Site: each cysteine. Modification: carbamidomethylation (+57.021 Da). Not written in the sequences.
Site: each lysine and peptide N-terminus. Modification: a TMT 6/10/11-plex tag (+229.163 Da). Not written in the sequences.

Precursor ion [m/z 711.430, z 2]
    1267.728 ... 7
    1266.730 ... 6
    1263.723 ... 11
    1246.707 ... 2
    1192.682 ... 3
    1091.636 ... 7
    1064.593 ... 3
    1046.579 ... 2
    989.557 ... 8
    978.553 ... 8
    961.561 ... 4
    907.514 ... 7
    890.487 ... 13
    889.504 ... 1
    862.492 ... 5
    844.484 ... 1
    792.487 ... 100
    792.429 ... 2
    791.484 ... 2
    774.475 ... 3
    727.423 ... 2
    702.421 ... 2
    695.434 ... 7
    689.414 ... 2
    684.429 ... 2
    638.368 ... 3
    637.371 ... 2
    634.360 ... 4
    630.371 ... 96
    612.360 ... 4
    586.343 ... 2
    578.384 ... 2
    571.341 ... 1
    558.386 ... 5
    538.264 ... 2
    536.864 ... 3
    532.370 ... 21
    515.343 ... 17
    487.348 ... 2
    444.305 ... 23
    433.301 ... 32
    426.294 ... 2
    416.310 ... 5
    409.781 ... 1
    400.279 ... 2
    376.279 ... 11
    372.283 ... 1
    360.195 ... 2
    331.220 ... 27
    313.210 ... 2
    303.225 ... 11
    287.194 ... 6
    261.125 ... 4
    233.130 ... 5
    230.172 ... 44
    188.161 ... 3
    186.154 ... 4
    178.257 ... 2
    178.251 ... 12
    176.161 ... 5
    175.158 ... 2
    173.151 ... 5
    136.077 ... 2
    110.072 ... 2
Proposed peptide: TLADPYVGK
Conf.: 99%
Modified residues: only the fixed ones; Chemical formula: C60[13C]8H110N12[15N]2O18; Calculated monoisotopic mass: 1420.8332 Da; Protein's organism: Desulfitobacterium hafniense; Residues whose order the peaks leave open: none
Fragment annotation: 136.077: imm(Y); 230.172: intact tag; 233.130: PY-CO internal; 261.125: PY internal; 303.225: a1; 331.220: b1; 360.195: PYV internal; 376.279: y1; 416.310: a2; 426.294: b2-H2O; 433.301: y2; 444.305: b2; 487.348: a3; 515.343: b3; 532.370: y3; 612.360: b4-H2O; 630.371: b4; 695.434: y4; 702.421: precursor-H2O(2+); 727.423: b5; 792.487: y5; 862.492: a6; 889.504: y6-H2O; 890.487: b6; 907.514: y6; 961.561: a7; 978.553: y7; 989.557: b7; 1046.579: b8; 1091.636: y8

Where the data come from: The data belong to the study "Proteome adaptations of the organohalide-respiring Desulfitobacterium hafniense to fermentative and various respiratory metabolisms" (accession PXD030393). The specimen is from Desulfitobacterium hafniense DCB-2. Peptides were produced with trypsin as the protease. Instrument: Orbitrap Fusion Lumos (fragmentation by HCD).